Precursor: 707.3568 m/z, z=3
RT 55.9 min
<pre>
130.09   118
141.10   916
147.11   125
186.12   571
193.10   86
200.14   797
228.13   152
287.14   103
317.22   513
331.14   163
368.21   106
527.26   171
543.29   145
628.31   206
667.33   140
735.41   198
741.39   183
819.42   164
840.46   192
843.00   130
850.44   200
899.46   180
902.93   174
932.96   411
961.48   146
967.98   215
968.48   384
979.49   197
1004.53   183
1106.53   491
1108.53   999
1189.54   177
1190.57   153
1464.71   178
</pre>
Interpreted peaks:
* 147.11 = y1
* 317.22 = y3
* 735.41 = y6
* 368.21 = y6++
* 850.44 = y7
* 979.49 = y8
* 1108.53 = y9
* 1464.71 = y12
* 967.98 = y17++
* 186.12 = b1
* 543.29 = b5
* 899.46 = b8
* 130.09 = y1-NH3
* 961.48 = y8-H2O
* 200.14 = int(NI-CO)
* 228.13 = int(NI)
* 287.14 = int(GTQ)
* 968.48 = y17++ M+1
Rank 1: [Carbamidomethyl]-KAGTQIENIEEDFRDGLK [85%]; else K[Carbamidomethyl]AGTQIENIEEDFRDGLK [5%]
Error: -2.8 ppm; Backbone bonds with an ion: 10 of 17; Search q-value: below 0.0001; Taxon: Mus musculus; Precursor neutral mass: 2119.049 Da

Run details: The sample comes from Mus musculus. Experimental condition: material: soleus muscle fiber sarcoplasm, laser-microdissected; extract: tryptic digest. Digest: trypsin. Which instrument? Q Exactive.